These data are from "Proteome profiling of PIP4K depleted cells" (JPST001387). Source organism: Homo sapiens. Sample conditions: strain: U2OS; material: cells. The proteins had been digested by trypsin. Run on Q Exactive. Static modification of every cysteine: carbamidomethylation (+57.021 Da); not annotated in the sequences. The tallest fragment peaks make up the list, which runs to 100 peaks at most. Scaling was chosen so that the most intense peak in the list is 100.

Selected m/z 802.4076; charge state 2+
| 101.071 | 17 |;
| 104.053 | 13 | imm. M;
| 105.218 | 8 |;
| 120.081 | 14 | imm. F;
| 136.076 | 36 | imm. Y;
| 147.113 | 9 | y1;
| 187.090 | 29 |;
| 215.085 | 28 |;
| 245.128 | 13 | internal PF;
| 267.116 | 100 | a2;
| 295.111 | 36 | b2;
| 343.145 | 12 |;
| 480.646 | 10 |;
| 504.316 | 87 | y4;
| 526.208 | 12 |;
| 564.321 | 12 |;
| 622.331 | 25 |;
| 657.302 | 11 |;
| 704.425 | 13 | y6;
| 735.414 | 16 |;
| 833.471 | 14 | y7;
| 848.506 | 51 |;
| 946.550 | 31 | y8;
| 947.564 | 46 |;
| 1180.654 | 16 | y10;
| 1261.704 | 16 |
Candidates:
#1 MYESFIESLPFLK (0.99)
Modified residues: none
Formula: C77H114N14O21S
Matched intensity: 57%
Backbone bonds with an ion: 7 of 12
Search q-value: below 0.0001
Order taken from the database: M1-Y2, S4-F5, S8-L9, P10-L12